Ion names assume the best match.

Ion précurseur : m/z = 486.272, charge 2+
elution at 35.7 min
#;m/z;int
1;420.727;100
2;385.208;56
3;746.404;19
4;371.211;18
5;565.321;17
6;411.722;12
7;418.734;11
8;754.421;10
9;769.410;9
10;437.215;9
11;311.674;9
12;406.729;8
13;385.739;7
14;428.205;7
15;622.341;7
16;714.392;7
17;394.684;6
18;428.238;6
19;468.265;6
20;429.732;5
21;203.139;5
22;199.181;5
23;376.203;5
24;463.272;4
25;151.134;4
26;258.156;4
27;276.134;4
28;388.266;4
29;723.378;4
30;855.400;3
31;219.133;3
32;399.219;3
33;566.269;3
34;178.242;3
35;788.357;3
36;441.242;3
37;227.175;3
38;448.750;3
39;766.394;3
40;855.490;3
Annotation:
203.14,y2+
714.39,y7+
258.16,b2+
565.32,b5+
622.34,b6+
311.67,b6++
769.41,b7+
385.21,b7++
420.73,b8++
376.20,b7-H2O++
411.72,b8-H2O++
276.13,internal GFA
Plausible peptides:
* TRIGHGFAL	high, 99%
Intensity explained: 58%
Bond coverage: 5 of 8
Order taken from the database: T1-R2, I3-H5

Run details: The biological material was derived from Homo sapiens. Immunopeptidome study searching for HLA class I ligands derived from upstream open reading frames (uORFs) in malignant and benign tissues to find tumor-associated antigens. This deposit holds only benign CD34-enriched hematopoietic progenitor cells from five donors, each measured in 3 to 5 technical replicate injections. Conditions of this sample: material: CD34-enriched hematopoietic progenitor cells from mobilized blood; clinical group: benign (no hematological malignancy); extract: HLA class I peptides (W6/32 immunoaffinity); method: nano-LC-MS/MS, Orbitrap Fusion Lumos, CID, positive. Measurement was carried out with no protease digestion. The data were collected using CID fragmentation.